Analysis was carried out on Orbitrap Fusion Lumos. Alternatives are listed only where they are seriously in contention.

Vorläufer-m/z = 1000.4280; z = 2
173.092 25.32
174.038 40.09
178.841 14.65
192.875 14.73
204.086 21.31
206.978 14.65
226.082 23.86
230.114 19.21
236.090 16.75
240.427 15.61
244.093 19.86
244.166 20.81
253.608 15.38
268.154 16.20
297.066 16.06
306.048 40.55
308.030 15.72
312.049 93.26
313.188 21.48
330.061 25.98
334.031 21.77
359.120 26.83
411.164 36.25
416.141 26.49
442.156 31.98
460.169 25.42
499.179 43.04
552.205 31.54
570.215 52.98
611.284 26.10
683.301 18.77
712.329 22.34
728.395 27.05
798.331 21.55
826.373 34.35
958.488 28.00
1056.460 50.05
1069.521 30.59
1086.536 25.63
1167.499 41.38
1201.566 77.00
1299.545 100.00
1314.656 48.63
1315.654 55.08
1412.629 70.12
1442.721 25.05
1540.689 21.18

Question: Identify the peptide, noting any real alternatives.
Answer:
* TAGDDGALDQTENTSIS[+79.9663]PK	99%

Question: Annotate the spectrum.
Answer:
| m/z | ion |
|---|---|
| 244.166 | y2 |
| 411.164 | y3 |
| 611.284 | y5 |
| 712.329 | y6 |
| 826.373 | y7 |
| 1056.460 | y9 |
| 1299.545 | y11 |
| 1412.629 | y12 |
| 1540.689 | y14 |
| 173.092 | b2 |
| 230.114 | b3 |
| 460.169 | b5 |
| 313.188 | y3-H3PO4 |
| 728.395 | y7-H3PO4 |
| 958.488 | y9-H3PO4 |
| 1086.536 | y10-H3PO4 |
| 1167.499 | y10-NH3 |
| 1201.566 | y11-H3PO4 |
| 1314.656 | y12-H3PO4 |
| 1442.721 | y14-H3PO4 |
| 442.156 | b5-H2O |
| 499.179 | b6-H2O |
| 570.215 | b7-H2O |
| 683.301 | b8-H2O |
| 798.331 | b9-H2O |
| 244.093 | internal-DQ |
| 359.120 | internal-AGDD |
| 1315.654 | y12-H3PO4+i |

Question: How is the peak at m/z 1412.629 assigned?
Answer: The signal at m/z 1412.629 corresponds to y12, namely the last 12 residues (LDQTENTSISPK), charge 1+.

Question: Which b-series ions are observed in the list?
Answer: b2, b3 and b5.

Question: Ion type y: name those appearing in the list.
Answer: y2, y3, y5, y6, y7, y9, y11, y12 and y14.